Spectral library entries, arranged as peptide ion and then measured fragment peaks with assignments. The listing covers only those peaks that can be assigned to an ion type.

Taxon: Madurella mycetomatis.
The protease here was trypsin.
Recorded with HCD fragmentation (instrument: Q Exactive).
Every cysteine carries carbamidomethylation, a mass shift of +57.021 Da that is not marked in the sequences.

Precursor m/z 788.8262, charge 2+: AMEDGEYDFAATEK
<pre>
[147.1129,170] y1
[175.0900,1000] a2
[187.0719,203] internal-GE
[203.0849,253] b2
[233.0934,125] internal-ME-CO
[258.1462,98] y2-H2O
[261.0898,84] internal-ME
[276.1563,116] y2
[302.0976,116] internal-EDG
[377.2029,308] y3
[448.2398,325] y4
[501.2621,126] y5-H2O
[519.2796,269] y5
[666.3442,430] y6
[781.3707,214] y7
[944.4325,284] y8
[1245.5134,148] y11
</pre>
Assignment confidence: 0.99

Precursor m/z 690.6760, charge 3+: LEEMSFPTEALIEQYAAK
<pre>
[147.1127,343] y1
[171.1128,224] internal-PT-CO
[181.0965,408] internal-PT-H2O
[185.1281,185] internal-AL
[199.1085,191] internal-PT
[200.1390,186] y2-H2O
[201.1242,185] y2-NH3
[215.1388,1000] a2
[218.1496,337] y2
[231.0966,191] internal-TE
[235.1073,191] internal-SF
[243.1334,921] b2
[289.1865,561] y3
[344.1825,204] a3
[372.1777,453] b3
[399.1876,353] internal-PTEA
[452.2498,530] y4
[563.2819,312] y5-NH3
[580.3112,358] y5
[709.3489,971] y6
[822.4331,626] y7
</pre>
Assignment confidence: 0.99

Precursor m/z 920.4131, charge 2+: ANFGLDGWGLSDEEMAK
<pre>
[143.1174,126] internal-GL-CO
[147.1126,262] y1
[158.0922,51] a2
[159.0914,254] imm(W)
[169.0608,320] b2-NH3
[171.1130,195] internal-GL
[177.1019,80] internal-FG-CO
[186.0872,967] b2
[200.1386,47] y2-H2O
[201.1227,66] y2-NH3
[203.0656,100] internal-SD
[205.0972,234] internal-FG
[218.1497,360] y2
[234.1230,125] internal-NF-CO
[244.1072,127] internal-GW
[259.0920,121] internal-EE
[262.1179,220] internal-NF
[286.1394,104] internal-GLD
[301.1292,146] internal-GWG
[316.1276,137] b3-NH3
[318.1823,80] internal-FGL
[319.1397,159] internal-NFG
[332.1093,125] internal-SDE
[333.1551,112] b3
[349.1900,455] y3
[359.1338,81] internal-DGW
[372.1212,71] internal-EEM-H2O
[372.1682,56] b4-H2O
[373.1487,334] b4-NH3
[374.1163,225] internal-DEE
[390.1319,58] internal-EEM
[390.1761,119] b4
[416.1551,118] internal-DGWG
[433.2088,268] internal-FGLD
[460.2240,145] y4-H2O
[461.1485,225] internal-SDEE
[478.2347,360] y4
[486.2352,105] b5-NH3
[589.2639,151] y5-H2O
[607.2751,461] y5
[722.3024,198] y6
[809.3331,613] y7
[844.3661,70] b8-NH3
[861.3830,58] b8
[922.4227,175] y8
[979.4375,1000] y9
[1165.5186,141] y10
[1222.5421,331] y11
[1337.5605,274] y12
[1450.6549,74] y13
[1507.6747,139] y14
</pre>
Assignment confidence: 0.99

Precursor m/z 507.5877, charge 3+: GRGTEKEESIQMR
<pre>
[158.0922,193] y1-NH3
[175.1191,458] y1
[197.1036,272] b2-NH3
[214.1300,129] b2
[241.0817,79] internal-EE-H2O
[254.1242,81] b3-NH3
[259.0922,114] internal-EE
[289.1325,107] y2-NH3
[306.1588,277] y2
[344.2047,179] a4
[354.1884,104] b4-H2O
[370.6883,269] b7-H2O^2
[372.1987,286] b4
[379.6946,299] b7^2
[417.1920,248] y3-NH3
[434.2195,513] y3
[473.2474,761] a5
[483.2330,140] b5-H2O
[501.2422,1000] b5
[547.3047,383] y4
[629.3357,414] b6
[634.3350,985] y5
[740.3660,104] b7-H2O
[745.3612,216] y6-H2O
[763.3748,738] y6
[874.4047,131] y7-H2O
[892.4254,432] y7
</pre>
Assignment confidence: 0.99